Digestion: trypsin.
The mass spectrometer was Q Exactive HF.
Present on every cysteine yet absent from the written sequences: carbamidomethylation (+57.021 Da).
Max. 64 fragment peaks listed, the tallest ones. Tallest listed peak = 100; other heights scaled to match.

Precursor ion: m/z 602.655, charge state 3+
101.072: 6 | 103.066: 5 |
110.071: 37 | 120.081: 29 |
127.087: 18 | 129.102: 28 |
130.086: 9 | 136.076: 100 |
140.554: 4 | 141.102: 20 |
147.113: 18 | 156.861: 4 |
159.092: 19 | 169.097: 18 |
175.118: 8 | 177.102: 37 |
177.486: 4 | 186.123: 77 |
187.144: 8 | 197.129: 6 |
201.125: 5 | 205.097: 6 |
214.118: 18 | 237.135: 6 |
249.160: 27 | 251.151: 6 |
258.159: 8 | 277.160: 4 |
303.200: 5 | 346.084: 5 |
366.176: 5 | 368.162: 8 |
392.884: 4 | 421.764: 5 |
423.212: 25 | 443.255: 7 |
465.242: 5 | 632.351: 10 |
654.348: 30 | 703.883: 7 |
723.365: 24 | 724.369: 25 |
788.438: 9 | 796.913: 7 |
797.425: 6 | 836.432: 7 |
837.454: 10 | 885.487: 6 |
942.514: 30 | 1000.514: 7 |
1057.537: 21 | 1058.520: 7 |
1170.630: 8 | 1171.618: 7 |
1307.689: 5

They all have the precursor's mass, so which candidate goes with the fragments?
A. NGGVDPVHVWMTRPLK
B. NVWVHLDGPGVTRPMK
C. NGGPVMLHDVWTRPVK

Best fit: B
Number of matched b and y ions: 1 for A, 13 for B and 1 for C.

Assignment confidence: 0.99
Ions assigned:
186.123,a2
110.071,imm. H
654.348,y12^2
942.514,y9
129.102,y1-H2O
423.212,int. WVH
1057.537,y10
159.092,imm. W
147.113,y1
214.118,b2
632.351,y5
837.454,y15-H2O^2
130.086,y1-NH3
788.438,y7
1170.630,y11
796.913,y14^2
1058.520,b10-NH3
703.883,y13^2
443.255,y8^2
1000.514,b9-H2O
237.135,int. VH
885.487,y8
251.151,int. HL
465.242,int. VHLD
1307.689,y12
201.125,int. VT
366.176,int. HLD